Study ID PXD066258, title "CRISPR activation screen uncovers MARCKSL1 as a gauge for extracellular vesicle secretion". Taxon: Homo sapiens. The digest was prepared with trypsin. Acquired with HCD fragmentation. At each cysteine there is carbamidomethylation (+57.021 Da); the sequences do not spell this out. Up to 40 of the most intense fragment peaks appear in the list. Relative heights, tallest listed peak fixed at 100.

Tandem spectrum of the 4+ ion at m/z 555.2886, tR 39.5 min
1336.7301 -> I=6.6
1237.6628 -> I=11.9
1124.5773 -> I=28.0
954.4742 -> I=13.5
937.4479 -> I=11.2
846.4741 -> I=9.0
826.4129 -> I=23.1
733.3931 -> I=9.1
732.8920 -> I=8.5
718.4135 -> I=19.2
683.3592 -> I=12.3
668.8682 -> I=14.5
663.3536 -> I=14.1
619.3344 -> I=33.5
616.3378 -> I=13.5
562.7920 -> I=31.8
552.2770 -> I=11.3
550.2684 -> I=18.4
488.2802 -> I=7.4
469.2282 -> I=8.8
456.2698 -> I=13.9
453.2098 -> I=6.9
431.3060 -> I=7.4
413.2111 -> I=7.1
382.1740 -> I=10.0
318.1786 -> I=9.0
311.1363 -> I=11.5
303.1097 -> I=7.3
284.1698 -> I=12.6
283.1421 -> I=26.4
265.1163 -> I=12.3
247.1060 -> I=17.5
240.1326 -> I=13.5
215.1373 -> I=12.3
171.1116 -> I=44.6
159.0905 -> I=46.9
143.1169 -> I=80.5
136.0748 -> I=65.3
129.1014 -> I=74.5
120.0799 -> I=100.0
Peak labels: 284.1698: y2+ | 413.2111: y3+ | 550.2684: y4+ | 663.3536: y5+ | 826.4129: y6+ | 954.4742: y7+ | 1124.5773: y9+ | 562.7920: y9++ | 1237.6628: y10+ | 619.3344: y10++ | 1336.7301: y11+ | 668.8682: y11++ | 171.1116: b2+ | 318.1786: b3+ | 552.2770: b5+ | 129.1014: y1-H2O+ | 937.4479: y7-NH3+ | 469.2282: y7-NH3++ | 143.1169: a2+ | 283.1421: int FY-CO | 303.1097: int AAC | 311.1363: int FY | 382.1740: int FYA | 453.2098: int FYAA | 120.0799: imm F | 136.0748: imm Y
Peptide: AVFYAACVVLGLQYLHEHK (secure)
Modifications: only the fixed ones; Chemical formula: C104H156N26O26S; Precursor error: -6.8 ppm; Intensity explained: 77%; Backbone bonds with an ion: 12 of 18; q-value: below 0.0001; Protein match: Serine/threonine-protein kinase N2 (PKN2, Q16513); Organism: Homo sapiens; Neutral mass: 2217.125 Da